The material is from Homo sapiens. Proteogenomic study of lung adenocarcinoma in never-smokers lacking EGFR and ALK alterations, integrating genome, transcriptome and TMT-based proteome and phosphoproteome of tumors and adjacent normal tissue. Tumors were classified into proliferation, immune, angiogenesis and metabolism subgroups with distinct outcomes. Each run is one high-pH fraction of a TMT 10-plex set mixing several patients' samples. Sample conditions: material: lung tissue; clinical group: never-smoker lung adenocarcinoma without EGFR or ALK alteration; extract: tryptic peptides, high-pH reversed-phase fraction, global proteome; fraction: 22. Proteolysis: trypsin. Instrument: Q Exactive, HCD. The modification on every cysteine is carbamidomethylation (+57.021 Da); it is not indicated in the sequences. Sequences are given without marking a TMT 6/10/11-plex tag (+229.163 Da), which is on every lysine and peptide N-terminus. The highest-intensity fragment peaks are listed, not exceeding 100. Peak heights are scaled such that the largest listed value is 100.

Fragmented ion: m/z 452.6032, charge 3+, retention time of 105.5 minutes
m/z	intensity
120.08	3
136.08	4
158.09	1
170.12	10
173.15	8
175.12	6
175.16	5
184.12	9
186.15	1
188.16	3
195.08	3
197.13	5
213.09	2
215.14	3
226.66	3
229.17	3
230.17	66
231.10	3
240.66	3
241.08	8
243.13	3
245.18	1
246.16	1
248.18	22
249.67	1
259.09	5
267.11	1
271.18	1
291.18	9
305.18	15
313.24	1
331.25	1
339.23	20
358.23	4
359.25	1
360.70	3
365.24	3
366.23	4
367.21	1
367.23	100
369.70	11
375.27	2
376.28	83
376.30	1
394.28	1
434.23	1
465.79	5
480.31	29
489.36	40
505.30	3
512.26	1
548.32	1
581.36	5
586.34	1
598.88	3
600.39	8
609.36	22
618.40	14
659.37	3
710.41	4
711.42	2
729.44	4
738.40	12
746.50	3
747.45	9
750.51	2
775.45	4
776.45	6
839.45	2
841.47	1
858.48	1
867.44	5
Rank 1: HLEEELK
Reliability: fair, 80%
Marked peaks:
376.28  y1
489.36  y2
245.18  y2^2+
618.40  y3
747.45  y4
367.23  b1
184.12  b1^2+
480.31  b2
240.66  b2^2+
609.36  b3
305.18  b3^2+
738.40  b4
369.70  b4^2+
867.44  b5
434.23  b5^2+
359.25  y1-NH3
600.39  y3-H2O
729.44  y4-H2O
858.48  y5-H2O
360.70  b4-H2O^2+
339.23  a1
581.36  a3
710.41  a4
839.45  a5
215.14  int(LE-CO)
231.10  int(EE-CO)
241.08  int(EE-H2O)
243.13  int(LE)
259.09  int(EE)
230.17  whole tag